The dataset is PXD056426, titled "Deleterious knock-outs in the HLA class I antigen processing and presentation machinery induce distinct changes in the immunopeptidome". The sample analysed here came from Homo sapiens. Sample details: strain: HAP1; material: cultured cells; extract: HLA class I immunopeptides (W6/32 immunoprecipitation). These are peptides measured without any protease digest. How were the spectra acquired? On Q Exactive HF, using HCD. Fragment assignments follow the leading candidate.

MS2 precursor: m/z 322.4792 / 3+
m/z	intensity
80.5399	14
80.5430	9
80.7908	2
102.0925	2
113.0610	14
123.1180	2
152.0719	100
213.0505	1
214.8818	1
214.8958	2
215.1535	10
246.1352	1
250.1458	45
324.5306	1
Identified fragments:
y2²⁺ 152.0719
Assignment: SQSSWSHF [60%]; or something else [40%]
Observed mass: 964.416 Da